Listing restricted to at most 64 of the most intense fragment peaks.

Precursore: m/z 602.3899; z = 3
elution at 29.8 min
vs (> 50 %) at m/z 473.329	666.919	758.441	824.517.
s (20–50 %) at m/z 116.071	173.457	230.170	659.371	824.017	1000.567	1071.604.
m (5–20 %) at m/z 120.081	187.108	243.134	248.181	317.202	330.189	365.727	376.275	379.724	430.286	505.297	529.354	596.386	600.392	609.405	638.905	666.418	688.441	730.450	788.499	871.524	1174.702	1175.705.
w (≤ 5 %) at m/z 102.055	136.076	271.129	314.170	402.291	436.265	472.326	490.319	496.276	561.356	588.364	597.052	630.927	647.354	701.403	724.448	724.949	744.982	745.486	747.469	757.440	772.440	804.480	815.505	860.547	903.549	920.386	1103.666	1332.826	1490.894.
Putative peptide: (tmt)-SIVAFLK(tmt)DPK(tmt) (99%)
Modifications: a TMT 6/10/11-plex tag on the N-terminus, a TMT 6/10/11-plex tag on K7 and a TMT 6/10/11-plex tag on K10
Chemical formula: C77[13C]12H148N15[15N]3O20
Monoisotopic mass: 1804.1431 Da
Mass error: +2.6 ppm
Explained intensity: 38%
Bonds covered: 8 of 9
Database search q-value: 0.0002
Taxon: Homo sapiens
Observed mass: 1804.148 Da
Residues whose order the peaks leave open: F5-L6
Peaks accounted for: 120.081 = imm(F) | 230.170 = cleaved tag | 317.202 = b1 | 376.275 = y1 | 402.291 = a2 | 430.286 = b2 | 473.329 = y2 | 529.354 = b3 | 596.386 = precursor-H2O+++ | 600.392 = b4 | 609.405 = b7++ | 638.905 = y7++ | 666.919 = b8++ | 688.441 = y8++ | 744.982 = y9++ | 745.486 = y9++ iso1 | 860.547 = b6 | 1332.826 = b8

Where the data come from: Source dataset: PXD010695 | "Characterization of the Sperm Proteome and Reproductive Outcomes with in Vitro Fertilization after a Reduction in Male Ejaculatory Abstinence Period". Taxon: Homo sapiens. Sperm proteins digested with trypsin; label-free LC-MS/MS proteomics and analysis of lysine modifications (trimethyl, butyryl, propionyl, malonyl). Sample details: material: sperm from semen; clinical group: normal. The protease here was trypsin. Setup: Orbitrap Fusion, HCD.